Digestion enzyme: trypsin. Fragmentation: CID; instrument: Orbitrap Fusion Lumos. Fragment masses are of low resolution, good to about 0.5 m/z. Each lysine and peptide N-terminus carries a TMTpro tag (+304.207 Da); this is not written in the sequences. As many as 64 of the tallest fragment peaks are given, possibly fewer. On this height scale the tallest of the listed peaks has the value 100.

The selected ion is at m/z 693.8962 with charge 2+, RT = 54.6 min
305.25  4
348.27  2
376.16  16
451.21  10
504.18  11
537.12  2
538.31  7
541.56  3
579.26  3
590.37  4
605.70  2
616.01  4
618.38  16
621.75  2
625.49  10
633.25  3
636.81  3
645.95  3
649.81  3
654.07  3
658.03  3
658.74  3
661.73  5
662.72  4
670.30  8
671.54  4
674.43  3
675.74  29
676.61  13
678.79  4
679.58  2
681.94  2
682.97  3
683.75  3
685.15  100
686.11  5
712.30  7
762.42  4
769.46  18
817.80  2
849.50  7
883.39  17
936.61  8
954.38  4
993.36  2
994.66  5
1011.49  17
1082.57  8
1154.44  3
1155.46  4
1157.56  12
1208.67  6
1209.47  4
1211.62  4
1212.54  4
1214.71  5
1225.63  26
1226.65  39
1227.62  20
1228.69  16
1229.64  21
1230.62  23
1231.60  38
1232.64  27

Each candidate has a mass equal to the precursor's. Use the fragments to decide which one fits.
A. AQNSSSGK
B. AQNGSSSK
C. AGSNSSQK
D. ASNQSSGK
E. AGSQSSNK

Choose B, AQNGSSSK. Matched b and y ion counts: 9 for A, 14 for B, 6 for C, 5 for D and 5 for E.

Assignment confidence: 0.99
Marked peaks: 451.21 -> y1; 538.31 -> y2; 625.49 -> y3; 712.30 -> y4; 769.46 -> y5; 883.39 -> y6; 1011.49 -> y7; 376.16 -> b1; 504.18 -> b2; 618.38 -> b3; 762.42 -> b5; 849.50 -> b6; 936.61 -> b7; 348.27 -> a1; 590.37 -> a3; 685.15 -> prec-18^2